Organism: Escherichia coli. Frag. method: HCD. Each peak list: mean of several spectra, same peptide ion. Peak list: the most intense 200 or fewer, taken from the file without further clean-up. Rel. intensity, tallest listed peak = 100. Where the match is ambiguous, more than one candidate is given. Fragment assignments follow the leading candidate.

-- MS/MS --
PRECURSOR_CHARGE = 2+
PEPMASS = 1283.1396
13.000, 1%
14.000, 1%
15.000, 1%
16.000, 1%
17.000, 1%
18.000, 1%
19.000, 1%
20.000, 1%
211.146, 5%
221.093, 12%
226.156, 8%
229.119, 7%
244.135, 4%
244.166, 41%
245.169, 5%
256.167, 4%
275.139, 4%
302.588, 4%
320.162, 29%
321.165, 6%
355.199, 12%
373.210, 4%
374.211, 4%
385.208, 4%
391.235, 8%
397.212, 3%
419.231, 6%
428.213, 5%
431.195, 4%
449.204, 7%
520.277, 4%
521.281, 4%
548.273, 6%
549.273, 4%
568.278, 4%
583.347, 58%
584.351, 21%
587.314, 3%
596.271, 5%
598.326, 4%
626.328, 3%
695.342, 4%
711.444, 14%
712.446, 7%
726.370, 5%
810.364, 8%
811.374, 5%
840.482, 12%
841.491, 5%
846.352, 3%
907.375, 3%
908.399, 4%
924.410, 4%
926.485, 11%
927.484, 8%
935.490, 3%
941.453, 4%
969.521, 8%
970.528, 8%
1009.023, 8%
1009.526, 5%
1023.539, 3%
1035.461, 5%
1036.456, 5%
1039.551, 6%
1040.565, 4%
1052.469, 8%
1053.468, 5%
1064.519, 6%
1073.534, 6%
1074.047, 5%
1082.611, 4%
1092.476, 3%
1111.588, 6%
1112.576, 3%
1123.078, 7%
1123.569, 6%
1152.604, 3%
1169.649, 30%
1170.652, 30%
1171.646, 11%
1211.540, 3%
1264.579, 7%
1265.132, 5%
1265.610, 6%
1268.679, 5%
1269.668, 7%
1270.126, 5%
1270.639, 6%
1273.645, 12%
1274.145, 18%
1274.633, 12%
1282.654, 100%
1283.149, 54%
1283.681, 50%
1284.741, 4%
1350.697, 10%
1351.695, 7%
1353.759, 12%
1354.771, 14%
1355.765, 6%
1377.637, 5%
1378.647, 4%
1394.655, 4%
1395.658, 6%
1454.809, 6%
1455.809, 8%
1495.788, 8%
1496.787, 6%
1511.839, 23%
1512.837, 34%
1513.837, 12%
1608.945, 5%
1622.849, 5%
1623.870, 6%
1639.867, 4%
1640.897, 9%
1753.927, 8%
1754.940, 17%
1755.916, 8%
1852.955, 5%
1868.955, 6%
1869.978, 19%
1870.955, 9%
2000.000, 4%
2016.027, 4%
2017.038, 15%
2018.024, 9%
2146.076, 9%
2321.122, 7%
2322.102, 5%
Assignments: 244.166 -> y2 +PK; 373.210 -> y3 +E; 583.347 -> y5 +PL; 711.444 -> y6 +K; 840.482 -> y7 +E; 969.521 -> y8 +E; 1082.611 -> y9 +L; 1169.649 -> y10 +S; 1353.759 -> y12 +AI; 1454.809 -> y13 +T; 1511.839 -> y14 +G; 1755.916 -> y16 +NN(ox); 1870.955 -> y17 +D; 221.093 -> b2 +YG; 320.162 -> b3 +V; 419.231 -> b4 +V; 548.273 -> b5 +E; 695.342 -> b6 +F; 810.364 -> b7 +D; 924.410 -> b8 +N; 226.156 -> y2-18; 355.199 -> y3-18; 1152.604 -> y10-17; 1623.870 -> y15-18; 1852.955 -> y17-18; 2000.000 -> y18-18; 907.375 -> b8-17; 391.235 -> a4; 520.277 -> a5; 1283.149 -> parent(2+); 211.146 -> int. PL; 229.119 -> int. VE; 256.167 -> int. GVV; 385.208 -> int. GVVE; 245.169 -> y2+i; 321.165 -> b3+i; 549.273 -> b5+i; 584.351 -> y5+i; 712.446 -> y6+i; 811.374 -> b7+i; 841.491 -> y7+i; 970.528 -> y8+i; 1170.652 -> y10+i; 1171.646 -> y10+2i; 1354.771 -> y12+i; 1355.765 -> y12+2i; 1455.809 -> y13+i; 1512.837 -> y14+i; 1513.837 -> y14+2i
Assignment: YGVVEFDNN(ox)GTAISLEEKPLEPK (prob. 99%)
Modifications: oxidation on N9 | Elemental formula: C114H177N27O40 | Monoisotopic mass: 2564.2646 Da | Share of listed intensity explained: 50% | Bond coverage: 18 of 22 | Stretches of unproven order: Y1-G2, A12-I13, P19-L20, P22-K23